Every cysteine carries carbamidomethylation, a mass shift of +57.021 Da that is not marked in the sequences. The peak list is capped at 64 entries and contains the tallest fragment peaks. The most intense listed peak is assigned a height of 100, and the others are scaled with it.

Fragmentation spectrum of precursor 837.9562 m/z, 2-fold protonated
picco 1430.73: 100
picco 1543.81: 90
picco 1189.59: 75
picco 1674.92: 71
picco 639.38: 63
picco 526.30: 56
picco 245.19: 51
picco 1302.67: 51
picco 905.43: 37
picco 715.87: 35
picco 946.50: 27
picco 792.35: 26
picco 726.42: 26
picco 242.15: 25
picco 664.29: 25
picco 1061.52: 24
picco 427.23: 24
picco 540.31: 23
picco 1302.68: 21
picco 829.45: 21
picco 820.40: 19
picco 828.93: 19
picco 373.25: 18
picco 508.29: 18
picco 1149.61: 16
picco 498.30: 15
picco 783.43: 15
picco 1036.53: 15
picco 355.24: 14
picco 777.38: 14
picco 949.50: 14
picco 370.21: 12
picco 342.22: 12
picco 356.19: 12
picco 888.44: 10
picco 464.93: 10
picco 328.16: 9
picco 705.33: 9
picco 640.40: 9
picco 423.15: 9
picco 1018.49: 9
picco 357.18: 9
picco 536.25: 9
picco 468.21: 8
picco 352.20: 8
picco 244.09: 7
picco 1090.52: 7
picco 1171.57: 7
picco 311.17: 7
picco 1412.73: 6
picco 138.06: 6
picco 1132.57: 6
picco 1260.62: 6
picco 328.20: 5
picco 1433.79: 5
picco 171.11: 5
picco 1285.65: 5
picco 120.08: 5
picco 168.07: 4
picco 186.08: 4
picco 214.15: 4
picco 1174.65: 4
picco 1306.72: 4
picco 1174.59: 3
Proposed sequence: AVAGAGVLSGYDQLQIL
Confidence: almost certain, 99%
Not ruled out: nothing close
Mods: none
Monoisotopic mass: 1673.8988 Da
Precursor neutral mass: 1673.898 Da
Annotation: y(2)+ (245.19), y(3)+ (373.25), y(8)+ (949.50), y(9)+ (1036.53), y(10)+ (1149.61), b(2)+ (171.11), b(3)+ (242.15), b(5)+ (370.21), b(6)+ (427.23), b(7)+ (526.30), b(8)+ (639.38), b(9)+ (726.42), b(10)+ (783.43), b(11)+ (946.50), b(12)+ (1061.52), b(13)+ (1189.59), b(14)+ (1302.67), b(15)+ (1430.73), b(16)+ (1543.81), y(3)-H2O+ (355.24), y(10)-NH3+ (1132.57), b(5)-H2O+ (352.20), b(7)-H2O+ (508.29), b(13)-H2O+ (1171.57), b(14)-NH3+ (1285.65), b(15)-H2O+ (1412.73), a(5)+ (342.22), a(7)+ (498.30), precursor-NH3++ (829.45), internal DQ (244.09), internal DQL (357.18), internal SGYD (423.15)

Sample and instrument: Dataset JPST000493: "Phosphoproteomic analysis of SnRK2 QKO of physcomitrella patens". Sample details: organism: Physcomitrella patens. Digest: trypsin. Recorded on TripleTOF 5600.